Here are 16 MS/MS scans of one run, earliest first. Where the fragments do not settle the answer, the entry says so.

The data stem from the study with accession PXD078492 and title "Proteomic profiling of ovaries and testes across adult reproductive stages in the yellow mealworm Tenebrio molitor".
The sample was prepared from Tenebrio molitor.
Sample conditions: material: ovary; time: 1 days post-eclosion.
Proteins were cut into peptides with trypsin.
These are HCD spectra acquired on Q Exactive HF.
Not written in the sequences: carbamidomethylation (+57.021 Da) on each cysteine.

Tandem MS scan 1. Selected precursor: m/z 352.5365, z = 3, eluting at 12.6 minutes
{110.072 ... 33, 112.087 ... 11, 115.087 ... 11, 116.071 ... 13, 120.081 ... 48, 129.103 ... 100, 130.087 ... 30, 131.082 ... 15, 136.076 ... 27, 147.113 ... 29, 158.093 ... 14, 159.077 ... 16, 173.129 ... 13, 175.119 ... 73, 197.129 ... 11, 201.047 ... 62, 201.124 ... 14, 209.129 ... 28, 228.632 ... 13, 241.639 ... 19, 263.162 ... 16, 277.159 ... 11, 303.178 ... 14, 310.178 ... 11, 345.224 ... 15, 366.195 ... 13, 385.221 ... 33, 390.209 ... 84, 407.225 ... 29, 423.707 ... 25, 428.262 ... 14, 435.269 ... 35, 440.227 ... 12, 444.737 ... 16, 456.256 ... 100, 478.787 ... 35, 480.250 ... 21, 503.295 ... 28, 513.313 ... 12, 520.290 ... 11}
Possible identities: {"LRDAPLSQR": 0.95}
Molecular formula: C44H78N16O14
Matched intensity: 37%
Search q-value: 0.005
Source protein: GDP-Man:Man(3)GlcNAc(2)-PP-Dol alpha-1,2-mannosyltransferase (GEV33_013548, A0A8J6L7W3)
Protein positions: 1082-1090
Peaks accounted for: 112.087 is immonium R-NH3, 158.093 is y1-NH3, 175.119 is y1, 228.632 is b4²⁺, 277.159 is b5²⁺, 303.178 is y2, 385.221 is b3, 390.209 is y3, 428.262 is a4, 440.227 is int RDAP, 456.256 is b4, 503.295 is y4

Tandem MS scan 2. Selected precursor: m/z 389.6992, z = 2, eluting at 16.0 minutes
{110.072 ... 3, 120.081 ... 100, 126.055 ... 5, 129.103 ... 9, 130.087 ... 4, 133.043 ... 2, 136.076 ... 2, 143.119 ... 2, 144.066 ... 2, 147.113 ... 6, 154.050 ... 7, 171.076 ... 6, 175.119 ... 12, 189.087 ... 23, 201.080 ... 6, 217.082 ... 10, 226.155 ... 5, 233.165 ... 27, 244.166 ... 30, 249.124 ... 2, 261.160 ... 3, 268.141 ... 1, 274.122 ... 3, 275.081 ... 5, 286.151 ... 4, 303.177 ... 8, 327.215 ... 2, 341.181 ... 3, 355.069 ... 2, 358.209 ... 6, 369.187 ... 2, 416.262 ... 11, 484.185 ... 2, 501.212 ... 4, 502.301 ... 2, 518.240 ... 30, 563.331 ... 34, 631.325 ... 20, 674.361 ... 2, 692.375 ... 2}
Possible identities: unassigned

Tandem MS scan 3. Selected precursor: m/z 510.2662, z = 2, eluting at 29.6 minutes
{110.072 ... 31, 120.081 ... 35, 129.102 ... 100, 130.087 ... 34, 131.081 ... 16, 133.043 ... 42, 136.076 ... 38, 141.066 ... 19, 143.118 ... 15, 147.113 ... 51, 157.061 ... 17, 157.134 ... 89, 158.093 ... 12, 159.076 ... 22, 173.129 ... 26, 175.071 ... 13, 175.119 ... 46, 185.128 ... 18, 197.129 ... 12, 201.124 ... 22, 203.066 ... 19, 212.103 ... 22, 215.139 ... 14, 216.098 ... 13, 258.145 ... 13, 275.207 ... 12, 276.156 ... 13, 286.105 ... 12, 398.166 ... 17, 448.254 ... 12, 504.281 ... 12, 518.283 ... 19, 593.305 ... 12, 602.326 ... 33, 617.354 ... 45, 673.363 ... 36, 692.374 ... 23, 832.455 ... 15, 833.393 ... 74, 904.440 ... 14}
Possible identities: {"SLTAELEEK": 0.80}
Peaks accounted for: 129.102 is y1-H2O, 130.087 is y1-NH3, 147.113 is y1, 173.129 is a2, 201.124 is b2, 258.145 is y2-H2O, 276.156 is y2, 518.283 is y4

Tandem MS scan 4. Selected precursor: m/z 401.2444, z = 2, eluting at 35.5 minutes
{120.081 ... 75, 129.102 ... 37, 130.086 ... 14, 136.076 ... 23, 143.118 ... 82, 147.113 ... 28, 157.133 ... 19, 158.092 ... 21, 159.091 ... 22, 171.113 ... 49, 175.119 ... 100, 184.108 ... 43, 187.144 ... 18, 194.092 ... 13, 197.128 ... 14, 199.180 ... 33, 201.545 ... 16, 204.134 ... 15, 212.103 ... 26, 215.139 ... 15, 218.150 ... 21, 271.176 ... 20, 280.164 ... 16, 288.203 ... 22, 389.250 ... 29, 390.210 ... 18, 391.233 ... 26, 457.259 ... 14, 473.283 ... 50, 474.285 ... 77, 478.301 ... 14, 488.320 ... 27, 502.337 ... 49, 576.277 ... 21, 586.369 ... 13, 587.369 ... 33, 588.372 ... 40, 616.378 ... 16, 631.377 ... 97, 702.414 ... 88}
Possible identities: {"VAEITLR": 0.98}
Molecular formula: C35H64N10O11
Matched intensity: 45%
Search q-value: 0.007
Source protein: Tripeptidyl-peptidase 2 (GEV33_006779, A0A8J6LBN6)
Protein positions: 736-742
Peaks accounted for: 143.118 is a2, 158.092 is y1-NH3, 171.113 is b2, 175.119 is y1, 187.144 is int IT-CO, 197.128 is int IT-H2O, 215.139 is int IT, 271.176 is y2-NH3, 288.203 is y2, 389.250 is y3, 502.337 is y4, 631.377 is y5, 702.414 is y6

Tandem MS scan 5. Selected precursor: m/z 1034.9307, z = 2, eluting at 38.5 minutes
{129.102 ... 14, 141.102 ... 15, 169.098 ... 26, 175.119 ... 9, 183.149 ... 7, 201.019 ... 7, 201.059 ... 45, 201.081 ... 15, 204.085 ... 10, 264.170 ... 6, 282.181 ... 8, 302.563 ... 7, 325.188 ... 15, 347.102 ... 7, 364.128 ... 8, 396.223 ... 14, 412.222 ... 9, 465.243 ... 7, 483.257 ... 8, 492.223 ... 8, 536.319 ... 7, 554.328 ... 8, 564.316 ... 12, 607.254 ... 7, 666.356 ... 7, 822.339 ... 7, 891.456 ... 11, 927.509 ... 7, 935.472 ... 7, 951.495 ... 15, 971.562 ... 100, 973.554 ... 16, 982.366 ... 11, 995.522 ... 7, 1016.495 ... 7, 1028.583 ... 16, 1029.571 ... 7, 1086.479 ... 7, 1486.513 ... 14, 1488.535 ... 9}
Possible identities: none found

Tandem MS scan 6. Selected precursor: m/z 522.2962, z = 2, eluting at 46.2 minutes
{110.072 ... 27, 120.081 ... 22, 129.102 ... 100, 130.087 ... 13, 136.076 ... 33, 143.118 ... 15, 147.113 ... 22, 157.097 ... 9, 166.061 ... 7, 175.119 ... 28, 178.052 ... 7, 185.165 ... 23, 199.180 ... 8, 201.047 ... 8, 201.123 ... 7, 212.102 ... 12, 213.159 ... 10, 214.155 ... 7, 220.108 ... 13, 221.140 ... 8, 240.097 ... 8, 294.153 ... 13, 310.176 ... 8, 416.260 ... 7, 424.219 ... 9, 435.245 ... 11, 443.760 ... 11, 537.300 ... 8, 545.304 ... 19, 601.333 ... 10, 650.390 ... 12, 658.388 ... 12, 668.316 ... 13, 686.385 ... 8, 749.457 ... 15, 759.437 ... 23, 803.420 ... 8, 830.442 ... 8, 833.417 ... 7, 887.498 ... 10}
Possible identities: {"VQGLTIEQR": 0.35, "VGQLTIEQR": 0.20}
Two adjacent residues could be the other way round.
Peaks accounted for, taking the likeliest candidate: 175.119 is y1, 545.304 is y4, 759.437 is y6

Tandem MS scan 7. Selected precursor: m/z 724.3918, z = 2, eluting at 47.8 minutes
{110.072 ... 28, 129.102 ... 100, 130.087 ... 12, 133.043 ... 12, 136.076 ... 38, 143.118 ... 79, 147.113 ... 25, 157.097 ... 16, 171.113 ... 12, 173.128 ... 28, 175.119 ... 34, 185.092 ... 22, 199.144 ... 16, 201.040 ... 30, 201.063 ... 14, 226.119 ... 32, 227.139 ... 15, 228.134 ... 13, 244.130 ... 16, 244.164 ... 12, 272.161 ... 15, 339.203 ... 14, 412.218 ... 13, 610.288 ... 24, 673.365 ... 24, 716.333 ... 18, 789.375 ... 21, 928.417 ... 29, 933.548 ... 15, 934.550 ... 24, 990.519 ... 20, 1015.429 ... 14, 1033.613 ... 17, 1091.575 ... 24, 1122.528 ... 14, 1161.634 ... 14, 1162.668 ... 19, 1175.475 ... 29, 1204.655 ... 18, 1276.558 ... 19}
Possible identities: no reliable match

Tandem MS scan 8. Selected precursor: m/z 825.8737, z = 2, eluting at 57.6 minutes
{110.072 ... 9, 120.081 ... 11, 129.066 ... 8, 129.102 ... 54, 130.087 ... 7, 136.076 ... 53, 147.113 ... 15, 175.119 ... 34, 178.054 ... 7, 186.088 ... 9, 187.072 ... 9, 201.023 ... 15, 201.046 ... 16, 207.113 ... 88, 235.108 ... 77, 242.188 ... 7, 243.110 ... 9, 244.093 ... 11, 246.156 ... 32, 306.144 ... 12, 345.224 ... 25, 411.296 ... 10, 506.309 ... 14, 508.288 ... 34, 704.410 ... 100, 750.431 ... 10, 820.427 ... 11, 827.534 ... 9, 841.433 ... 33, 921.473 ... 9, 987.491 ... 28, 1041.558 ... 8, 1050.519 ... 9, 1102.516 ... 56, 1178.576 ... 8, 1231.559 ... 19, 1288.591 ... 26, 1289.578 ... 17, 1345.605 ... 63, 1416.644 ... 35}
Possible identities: unknown

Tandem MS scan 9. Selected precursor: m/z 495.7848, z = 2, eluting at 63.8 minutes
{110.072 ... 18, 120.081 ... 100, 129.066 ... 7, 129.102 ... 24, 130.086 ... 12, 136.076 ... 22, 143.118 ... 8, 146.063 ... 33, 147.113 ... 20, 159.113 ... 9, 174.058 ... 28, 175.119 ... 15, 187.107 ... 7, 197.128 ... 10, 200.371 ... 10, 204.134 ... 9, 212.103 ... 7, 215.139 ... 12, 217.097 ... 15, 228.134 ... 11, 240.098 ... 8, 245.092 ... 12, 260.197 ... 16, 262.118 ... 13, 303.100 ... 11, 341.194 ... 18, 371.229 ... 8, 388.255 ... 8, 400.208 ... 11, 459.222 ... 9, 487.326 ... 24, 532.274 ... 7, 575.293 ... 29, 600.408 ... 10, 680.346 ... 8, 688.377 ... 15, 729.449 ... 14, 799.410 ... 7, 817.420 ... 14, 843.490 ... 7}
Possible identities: {"FNEIVQLK": 0.99}
Molecular formula: C46H75N11O13
Matched intensity: 43%
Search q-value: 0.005
Source protein: xanthine dehydrogenase (GEV33_011506, A0A8J6H3T9)
Protein positions: 1331-1338
Peaks accounted for: 120.081 is immonium F, 129.102 is y1-H2O, 130.086 is y1-NH3, 147.113 is y1, 245.092 is b2-NH3, 260.197 is y2, 262.118 is b2, 371.229 is y3-NH3, 388.255 is y3, 487.326 is y4, 600.408 is y5, 729.449 is y6, 843.490 is y7

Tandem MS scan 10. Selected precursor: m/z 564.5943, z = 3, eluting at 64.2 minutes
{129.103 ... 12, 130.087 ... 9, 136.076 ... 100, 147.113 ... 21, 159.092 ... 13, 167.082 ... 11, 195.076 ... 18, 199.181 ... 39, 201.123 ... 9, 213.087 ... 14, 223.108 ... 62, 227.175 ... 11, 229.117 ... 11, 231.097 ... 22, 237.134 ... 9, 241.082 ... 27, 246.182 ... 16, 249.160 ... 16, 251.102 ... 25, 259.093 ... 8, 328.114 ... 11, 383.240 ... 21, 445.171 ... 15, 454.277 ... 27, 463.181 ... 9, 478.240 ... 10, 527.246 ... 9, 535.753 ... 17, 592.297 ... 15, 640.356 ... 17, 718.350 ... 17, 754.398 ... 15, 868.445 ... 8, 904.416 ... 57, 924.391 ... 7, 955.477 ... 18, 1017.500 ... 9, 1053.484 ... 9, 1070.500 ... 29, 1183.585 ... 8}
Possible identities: none found

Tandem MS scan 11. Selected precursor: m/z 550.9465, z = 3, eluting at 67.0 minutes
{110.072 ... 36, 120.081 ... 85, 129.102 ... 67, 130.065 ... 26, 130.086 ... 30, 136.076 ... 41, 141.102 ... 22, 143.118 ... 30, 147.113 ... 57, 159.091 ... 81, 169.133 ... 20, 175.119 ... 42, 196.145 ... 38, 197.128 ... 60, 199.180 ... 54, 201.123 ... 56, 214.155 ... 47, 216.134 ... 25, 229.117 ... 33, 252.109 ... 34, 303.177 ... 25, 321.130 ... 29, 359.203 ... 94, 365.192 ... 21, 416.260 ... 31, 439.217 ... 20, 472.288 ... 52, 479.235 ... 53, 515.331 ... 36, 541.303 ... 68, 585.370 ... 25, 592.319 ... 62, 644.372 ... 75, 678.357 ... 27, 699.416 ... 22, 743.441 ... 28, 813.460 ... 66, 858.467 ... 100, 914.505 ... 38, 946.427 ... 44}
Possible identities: no confident match

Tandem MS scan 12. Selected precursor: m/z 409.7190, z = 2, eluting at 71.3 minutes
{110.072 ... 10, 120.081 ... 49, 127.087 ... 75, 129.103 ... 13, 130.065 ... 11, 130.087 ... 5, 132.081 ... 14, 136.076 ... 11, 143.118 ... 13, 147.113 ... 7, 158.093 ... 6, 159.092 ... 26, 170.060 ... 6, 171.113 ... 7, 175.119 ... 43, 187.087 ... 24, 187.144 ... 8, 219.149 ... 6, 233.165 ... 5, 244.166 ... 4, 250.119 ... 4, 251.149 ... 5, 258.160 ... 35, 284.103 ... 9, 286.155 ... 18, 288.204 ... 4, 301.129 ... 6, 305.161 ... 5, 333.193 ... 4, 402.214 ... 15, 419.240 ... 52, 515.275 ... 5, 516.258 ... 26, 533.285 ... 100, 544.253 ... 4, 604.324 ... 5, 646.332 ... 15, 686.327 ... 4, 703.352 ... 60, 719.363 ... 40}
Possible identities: unidentified

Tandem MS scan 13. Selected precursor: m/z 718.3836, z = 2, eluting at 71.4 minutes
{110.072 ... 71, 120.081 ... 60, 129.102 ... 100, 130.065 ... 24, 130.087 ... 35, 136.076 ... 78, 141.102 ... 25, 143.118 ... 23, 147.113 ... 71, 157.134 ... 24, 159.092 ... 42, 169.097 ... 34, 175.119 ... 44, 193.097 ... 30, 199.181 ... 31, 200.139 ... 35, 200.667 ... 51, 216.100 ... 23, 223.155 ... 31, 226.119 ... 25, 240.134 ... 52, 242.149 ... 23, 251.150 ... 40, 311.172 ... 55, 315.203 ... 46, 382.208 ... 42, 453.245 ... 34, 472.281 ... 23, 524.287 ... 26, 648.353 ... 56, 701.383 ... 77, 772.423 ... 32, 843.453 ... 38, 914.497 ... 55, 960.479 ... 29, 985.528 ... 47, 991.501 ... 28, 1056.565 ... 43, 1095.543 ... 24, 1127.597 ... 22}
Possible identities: {"IGAVTVTSNDGFVR": 0.50}
Peaks accounted for: 120.081 is immonium F, 143.118 is a2, 175.119 is y1, 242.149 is b3, 843.453 is b9, 1095.543 is y10

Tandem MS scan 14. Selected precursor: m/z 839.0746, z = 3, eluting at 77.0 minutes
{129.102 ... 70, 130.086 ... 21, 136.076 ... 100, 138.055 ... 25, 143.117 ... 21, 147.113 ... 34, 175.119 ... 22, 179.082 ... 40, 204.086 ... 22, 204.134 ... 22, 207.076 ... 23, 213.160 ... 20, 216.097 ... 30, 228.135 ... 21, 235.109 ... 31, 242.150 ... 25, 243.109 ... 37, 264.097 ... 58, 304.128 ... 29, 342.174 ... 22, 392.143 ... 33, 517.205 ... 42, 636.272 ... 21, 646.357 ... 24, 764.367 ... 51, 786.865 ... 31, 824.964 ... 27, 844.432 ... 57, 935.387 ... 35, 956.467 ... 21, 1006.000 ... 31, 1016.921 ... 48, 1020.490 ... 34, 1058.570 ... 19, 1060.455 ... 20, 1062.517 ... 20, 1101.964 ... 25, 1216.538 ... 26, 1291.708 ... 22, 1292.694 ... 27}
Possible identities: {"DFEIVGNRGELSQTSSSDLHAPR": 0.55}
Peaks accounted for: 175.119 is y1, 235.109 is a2, 392.143 is b3, 764.367 is y14²⁺, 956.467 is y18²⁺, 1006.000 is y19²⁺

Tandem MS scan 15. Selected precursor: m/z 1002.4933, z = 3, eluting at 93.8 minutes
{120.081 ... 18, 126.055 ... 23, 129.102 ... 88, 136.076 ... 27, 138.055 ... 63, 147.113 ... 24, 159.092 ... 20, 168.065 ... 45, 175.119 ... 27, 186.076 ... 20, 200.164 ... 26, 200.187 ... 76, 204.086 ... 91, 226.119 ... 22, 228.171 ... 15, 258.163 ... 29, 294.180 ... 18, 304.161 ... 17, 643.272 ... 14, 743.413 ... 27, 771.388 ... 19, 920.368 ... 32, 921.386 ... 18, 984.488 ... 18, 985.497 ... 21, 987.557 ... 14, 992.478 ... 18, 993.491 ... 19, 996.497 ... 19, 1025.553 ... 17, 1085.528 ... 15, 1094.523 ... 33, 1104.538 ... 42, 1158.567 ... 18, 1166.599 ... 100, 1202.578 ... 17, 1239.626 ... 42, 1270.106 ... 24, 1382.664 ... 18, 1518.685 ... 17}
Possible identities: no reliable match

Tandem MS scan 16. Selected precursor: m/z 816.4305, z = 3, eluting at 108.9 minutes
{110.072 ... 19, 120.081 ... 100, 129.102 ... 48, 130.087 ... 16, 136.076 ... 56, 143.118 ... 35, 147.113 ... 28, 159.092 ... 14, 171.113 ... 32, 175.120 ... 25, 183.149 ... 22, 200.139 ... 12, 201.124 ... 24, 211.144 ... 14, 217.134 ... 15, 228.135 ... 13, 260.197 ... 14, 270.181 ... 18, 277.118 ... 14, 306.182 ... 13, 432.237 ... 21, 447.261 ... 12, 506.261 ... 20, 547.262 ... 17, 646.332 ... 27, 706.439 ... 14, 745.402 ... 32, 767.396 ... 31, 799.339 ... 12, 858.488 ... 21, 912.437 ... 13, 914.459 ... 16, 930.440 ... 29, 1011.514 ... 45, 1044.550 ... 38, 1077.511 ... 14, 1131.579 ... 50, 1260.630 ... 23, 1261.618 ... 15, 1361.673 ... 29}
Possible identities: no confident match